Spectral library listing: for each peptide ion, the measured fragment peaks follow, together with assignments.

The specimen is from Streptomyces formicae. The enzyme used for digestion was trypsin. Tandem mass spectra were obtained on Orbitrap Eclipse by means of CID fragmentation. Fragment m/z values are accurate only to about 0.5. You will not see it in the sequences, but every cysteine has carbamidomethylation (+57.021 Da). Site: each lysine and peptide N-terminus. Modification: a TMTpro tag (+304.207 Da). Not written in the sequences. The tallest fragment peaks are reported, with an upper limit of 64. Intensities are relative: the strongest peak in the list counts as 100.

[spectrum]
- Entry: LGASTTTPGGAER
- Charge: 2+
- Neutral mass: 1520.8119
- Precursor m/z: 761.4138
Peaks
305.21; 5.0
390.35; 7.0 <a1>
418.30; 17.4 <b1>
442.22; 3.6
475.34; 6.5 <b2>
518.35; 2.9 <a3>
541.34; 3.4
546.34; 7.2 <b3>
569.30; 6.0 <y6-NH3>
586.36; 14.2 <y6>
633.40; 5.5 <b4>
640.44; 5.3
682.18; 2.2
682.60; 2.9
684.35; 2.1
687.24; 4.9
694.99; 2.2
704.56; 5.6
721.76; 4.9
726.56; 10.7
729.16; 5.0
730.31; 5.9
730.88; 5.0
731.47; 5.2
734.34; 9.4 <b5>
735.04; 17.2
736.51; 5.7
737.22; 30.6
739.46; 26.7
740.42; 5.3
742.49; 7.8
743.46; 51.1
744.52; 5.9
752.44; 23.9 <precursor-H2O^2>
770.43; 6.0 <y8-H2O>
779.55; 13.3
788.45; 4.3 <y8>
835.52; 5.9 <b6>
882.65; 3.6
889.47; 5.5 <y9>
892.55; 2.9
918.53; 8.1 <b7-H2O>
936.54; 17.9 <b7>
937.48; 2.4 <b7 isotope>
976.48; 11.8 <y10>
977.46; 2.9 <y10 isotope>
981.58; 4.7
1047.48; 6.8 <y11>
1080.78; 3.7
1104.54; 49.0 <y12>
1105.53; 7.9 <y12 isotope>
1217.67; 5.7
1218.67; 2.3 <b11>
1292.69; 12.1
1293.64; 2.5
1347.76; 11.6 <b12>
1348.69; 7.7 <b12 isotope>
1349.63; 2.2
1361.80; 4.4
1364.82; 5.6
1365.75; 51.7
1366.73; 100.0
1367.78; 24.1
1394.70; 3.4
Confidence in the match: 0.99